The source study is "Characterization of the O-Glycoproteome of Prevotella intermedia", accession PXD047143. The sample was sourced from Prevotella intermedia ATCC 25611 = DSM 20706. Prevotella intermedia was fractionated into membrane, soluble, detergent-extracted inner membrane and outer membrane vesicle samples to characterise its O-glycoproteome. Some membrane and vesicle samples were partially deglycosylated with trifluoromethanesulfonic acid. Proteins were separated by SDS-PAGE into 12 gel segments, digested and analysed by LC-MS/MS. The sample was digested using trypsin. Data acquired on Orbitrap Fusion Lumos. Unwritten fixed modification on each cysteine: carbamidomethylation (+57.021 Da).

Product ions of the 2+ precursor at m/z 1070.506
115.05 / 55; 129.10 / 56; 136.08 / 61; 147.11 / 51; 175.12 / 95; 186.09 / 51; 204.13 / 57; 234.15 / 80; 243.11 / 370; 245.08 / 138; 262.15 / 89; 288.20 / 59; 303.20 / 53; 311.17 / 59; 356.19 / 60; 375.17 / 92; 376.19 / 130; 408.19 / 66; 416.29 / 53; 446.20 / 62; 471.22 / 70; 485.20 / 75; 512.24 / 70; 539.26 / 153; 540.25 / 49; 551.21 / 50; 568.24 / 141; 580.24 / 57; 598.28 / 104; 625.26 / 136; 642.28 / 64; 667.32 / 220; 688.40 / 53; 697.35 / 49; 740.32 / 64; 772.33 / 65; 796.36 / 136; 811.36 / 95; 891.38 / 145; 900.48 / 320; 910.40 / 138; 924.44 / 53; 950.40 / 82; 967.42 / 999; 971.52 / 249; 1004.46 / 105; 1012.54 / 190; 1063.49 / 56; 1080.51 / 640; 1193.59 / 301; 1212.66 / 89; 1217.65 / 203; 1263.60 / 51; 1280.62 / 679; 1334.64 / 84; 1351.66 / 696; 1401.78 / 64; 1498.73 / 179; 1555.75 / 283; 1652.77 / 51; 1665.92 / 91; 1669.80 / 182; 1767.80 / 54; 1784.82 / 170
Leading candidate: GGQLDNGFASLLGNEQYNSR
Confidence in the match: very strong
Next best: none
Mods: none
Chemical formula: C90H138N28O33
Calculated mass: 2138.9981 Da
Matched intensity: 69%
Bond coverage: 18 of 19
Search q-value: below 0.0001
Precursor neutral mass: 2138.997 Da
Order not fixed by the main ion series: none
Fragment ions: 115.05 [b2], 136.08 [imm. Y], 175.12 [y1], 186.09 [GQ internal], 243.11 [b3], 262.15 [y2], 356.19 [b4], 376.19 [y3], 471.22 [b5], 539.26 [y4], 568.24 [b6-17], 625.26 [b7-17], 642.28 [b7], 667.32 [y5], 772.33 [b8-17], 796.36 [y6], 910.40 [y7], 950.40 [y8-17], 967.42 [y8], 1063.49 [y9-17], 1080.51 [y9], 1193.59 [y10], 1263.60 [y11-17], 1280.62 [y11], 1334.64 [y12-17], 1351.66 [y12], 1498.73 [y13], 1555.75 [y14], 1652.77 [y15-17], 1669.80 [y15], 1767.80 [y16-17], 1784.82 [y16]